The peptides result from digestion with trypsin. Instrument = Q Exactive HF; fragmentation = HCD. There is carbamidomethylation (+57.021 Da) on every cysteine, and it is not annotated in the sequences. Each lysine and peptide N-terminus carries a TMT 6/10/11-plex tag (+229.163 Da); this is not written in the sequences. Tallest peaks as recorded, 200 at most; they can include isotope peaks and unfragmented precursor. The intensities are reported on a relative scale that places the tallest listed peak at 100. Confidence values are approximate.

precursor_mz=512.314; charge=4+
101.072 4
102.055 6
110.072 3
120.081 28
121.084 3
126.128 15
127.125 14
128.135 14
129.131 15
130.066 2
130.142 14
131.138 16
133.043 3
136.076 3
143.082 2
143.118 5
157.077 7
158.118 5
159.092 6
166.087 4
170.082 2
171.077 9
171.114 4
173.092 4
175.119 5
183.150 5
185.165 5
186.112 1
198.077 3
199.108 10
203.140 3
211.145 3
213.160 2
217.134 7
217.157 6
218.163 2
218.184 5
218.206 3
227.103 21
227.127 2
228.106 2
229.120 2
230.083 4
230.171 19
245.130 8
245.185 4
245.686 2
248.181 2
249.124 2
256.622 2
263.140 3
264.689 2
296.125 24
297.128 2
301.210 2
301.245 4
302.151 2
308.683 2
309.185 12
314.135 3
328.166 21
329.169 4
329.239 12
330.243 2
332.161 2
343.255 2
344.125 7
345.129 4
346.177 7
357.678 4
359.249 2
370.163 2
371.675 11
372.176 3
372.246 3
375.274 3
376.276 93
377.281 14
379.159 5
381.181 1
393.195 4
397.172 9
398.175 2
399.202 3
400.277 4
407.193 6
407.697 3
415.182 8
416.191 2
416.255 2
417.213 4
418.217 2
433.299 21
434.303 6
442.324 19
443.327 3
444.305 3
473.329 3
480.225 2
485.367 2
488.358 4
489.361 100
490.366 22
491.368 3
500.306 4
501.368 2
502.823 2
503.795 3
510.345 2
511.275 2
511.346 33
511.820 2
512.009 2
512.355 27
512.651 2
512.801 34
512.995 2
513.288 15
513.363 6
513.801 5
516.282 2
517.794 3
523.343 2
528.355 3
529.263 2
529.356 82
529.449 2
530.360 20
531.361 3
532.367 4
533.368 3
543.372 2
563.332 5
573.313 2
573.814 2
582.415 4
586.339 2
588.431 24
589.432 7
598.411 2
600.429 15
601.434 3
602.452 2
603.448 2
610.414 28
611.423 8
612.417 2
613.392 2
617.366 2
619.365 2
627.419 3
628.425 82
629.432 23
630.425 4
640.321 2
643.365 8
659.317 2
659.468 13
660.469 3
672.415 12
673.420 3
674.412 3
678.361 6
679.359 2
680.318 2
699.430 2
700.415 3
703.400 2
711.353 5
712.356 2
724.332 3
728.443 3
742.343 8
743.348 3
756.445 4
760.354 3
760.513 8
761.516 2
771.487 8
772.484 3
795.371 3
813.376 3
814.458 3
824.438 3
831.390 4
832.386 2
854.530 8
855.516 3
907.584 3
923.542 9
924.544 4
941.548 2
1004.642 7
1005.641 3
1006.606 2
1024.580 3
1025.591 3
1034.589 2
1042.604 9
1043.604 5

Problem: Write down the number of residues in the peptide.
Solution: A total of 15 residues.

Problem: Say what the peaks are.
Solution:
| m/z | ion |
|---|---|
| 102.06 | immonium E |
| 120.08 | immonium F |
| 121.08 | immonium F isotope |
| 126.13 | tag reporter |
| 127.13 | tag reporter |
| 128.14 | tag reporter |
| 129.13 | tag reporter |
| 130.14 | tag reporter |
| 131.14 | tag reporter |
| 143.12 | AV-CO internal |
| 171.11 | AV internal |
| 173.09 | TA internal |
| 185.17 | VL-CO internal |
| 199.11 | TP internal |
| 213.16 | VL internal |
| 217.13 | PF-CO internal |
| 227.10 | PE internal |
| 228.11 | PE internal isotope |
| 230.17 | tag ion |
| 245.13 | PF internal |
| 245.19 | y2 2+ |
| 245.69 | y2 2+ isotope |
| 249.12 | FT internal |
| 296.13 | PES-H2O internal |
| 297.13 | PES-H2O internal isotope |
| 301.25 | a1 |
| 314.14 | PES internal |
| 328.17 | TPF-H2O internal |
| 329.17 | TPF-H2O internal isotope |
| 329.24 | b1 |
| 330.24 | b1 isotope |
| 346.18 | TPF internal |
| 359.25 | y1-NH3 |
| 372.25 | y5-NH3 2+ |
| 376.28 | y1 |
| 377.28 | y1 isotope |
| 415.18 | PEST internal |
| 417.21 | PFTA internal |
| 418.22 | PFTA internal isotope |
| 442.32 | b2 |
| 443.33 | b2 isotope |
| 489.36 | y2 |
| 490.37 | y2 isotope |
| 491.37 | y2 2nd isotope |
| 502.82 | y7 2+ |
| 516.28 | PFTAV internal |
| 529.36 | b3 |
| 530.36 | b3 isotope |
| 531.36 | b3 2nd isotope |
| 588.43 | y3 |
| 589.43 | y3 isotope |
| 600.43 | a4 |
| 601.43 | a4 isotope |
| 610.41 | b4-H2O |
| 628.43 | b4 |
| 629.43 | b4 isotope |
| 659.47 | y4 |
| 660.47 | y4 isotope |
| 760.51 | y5 |
| 761.52 | y5 isotope |
| 907.58 | y6 |
| 923.54 | b7-H2O |
| 924.54 | b7-H2O isotope |
| 941.55 | b7 |
| 1004.64 | y7 |
| 1005.64 | y7 isotope |
| 1042.60 | b8 |
| 1043.60 | b8 isotope |

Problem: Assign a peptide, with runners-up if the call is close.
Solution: VLSVPESTPFTAVLK
Reliability: 0.99

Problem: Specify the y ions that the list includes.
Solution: y1, y2, y3, y4, y5, y6 and y7.

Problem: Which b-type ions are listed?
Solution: b1, b2, b3, b4, b7 and b8.

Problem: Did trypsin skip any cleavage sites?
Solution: Missed cleavages: none.